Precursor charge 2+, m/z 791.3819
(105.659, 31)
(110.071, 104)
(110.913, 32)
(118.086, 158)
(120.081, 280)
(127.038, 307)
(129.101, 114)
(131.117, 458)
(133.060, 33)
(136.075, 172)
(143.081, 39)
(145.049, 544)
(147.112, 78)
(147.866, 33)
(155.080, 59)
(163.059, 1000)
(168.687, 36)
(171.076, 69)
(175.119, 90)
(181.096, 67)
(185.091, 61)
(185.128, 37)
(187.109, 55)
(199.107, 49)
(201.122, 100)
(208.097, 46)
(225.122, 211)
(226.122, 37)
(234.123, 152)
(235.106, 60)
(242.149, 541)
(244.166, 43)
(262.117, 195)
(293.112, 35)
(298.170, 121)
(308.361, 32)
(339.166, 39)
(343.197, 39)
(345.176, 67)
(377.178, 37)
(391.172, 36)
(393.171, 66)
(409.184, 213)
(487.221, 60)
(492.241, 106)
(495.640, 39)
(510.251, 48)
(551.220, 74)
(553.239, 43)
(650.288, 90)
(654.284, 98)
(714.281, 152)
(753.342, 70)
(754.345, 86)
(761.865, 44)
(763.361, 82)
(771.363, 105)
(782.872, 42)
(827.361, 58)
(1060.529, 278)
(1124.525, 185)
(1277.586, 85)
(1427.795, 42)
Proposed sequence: LQTDPTVIYGM(ox)GDR
Confidence in the match: high, 99%
Mods: oxidation on M11
Elemental formula: C67H108N18O24S
Share of listed intensity explained: 26%
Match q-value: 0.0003
Observed mass: 1580.749 Da
Ions assigned:
175.119,y1
551.220,y5
714.281,y6
827.361,y7
1124.525,y10
242.149,b2
343.197,b3
487.221,y5-CH4SO
650.288,y6-CH4SO
1060.529,y10-CH4SO
225.122,b2-NH3
782.872,prec-NH3^2
136.075,immonium Y

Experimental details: Protein cleavage by trypsin. Acquisition was done on Q Exactive. Note that fragments of known charge are reported as if singly charged.